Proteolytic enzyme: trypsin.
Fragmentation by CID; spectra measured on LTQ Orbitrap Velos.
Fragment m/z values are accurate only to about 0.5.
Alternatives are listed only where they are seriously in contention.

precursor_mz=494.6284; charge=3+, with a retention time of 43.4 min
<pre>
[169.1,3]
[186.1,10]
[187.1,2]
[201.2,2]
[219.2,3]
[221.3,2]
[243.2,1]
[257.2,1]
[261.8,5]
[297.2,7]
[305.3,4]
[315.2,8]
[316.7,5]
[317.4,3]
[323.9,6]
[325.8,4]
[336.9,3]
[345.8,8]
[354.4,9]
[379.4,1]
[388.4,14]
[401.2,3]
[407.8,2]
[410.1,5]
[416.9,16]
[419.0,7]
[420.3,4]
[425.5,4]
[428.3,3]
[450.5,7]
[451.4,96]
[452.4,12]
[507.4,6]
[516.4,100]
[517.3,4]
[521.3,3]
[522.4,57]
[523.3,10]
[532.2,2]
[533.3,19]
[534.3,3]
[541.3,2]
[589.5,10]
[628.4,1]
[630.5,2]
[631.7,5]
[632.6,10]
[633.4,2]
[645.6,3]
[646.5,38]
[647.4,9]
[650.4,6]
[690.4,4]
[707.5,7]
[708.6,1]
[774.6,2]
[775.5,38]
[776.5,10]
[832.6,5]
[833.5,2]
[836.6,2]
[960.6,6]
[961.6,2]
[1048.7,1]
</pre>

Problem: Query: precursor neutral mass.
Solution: By the relation M = (m/z − 1.00728) × 3, M is 1480.863 Da.

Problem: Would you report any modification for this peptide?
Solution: Yes. To be listed: an iTRAQ 8-plex tag on the N-terminus and an iTRAQ 8-plex tag on K8.

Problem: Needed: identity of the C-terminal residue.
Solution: Lysine, symbol K.

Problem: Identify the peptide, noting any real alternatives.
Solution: (itraq8)-DLLEGQAK(itraq8)
Est. probability: 99%

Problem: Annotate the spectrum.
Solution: 261.8 y2(2+); 325.8 y3(2+); 354.4 y4(2+); 388.4 b4(2+); 416.9 b5(2+); 419.0 y5(2+); 420.3 b1; 451.4 y1; 452.4 y1+i; 507.4 b7-H2O(2+); 516.4 b7(2+); 522.4 y2; 523.3 y2+i; 533.3 b2; 534.3 b2+i; 646.5 b3; 647.4 b3+i; 650.4 y3; 690.4 y4-NH3; 707.5 y4; 708.6 y4+i; 775.5 b4; 776.5 b4+i; 832.6 b5; 833.5 b5+i; 960.6 b6; 961.6 b6+i

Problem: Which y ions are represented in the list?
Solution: y1, y2, y3, y4 and y5.

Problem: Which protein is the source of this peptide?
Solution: Mitochondrial import inner membrane translocase subunit TIM14 (Dnajc19, A0A8I6A7G6, Rattus norvegicus), residues 167 to 174.

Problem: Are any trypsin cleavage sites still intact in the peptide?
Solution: No missed sites.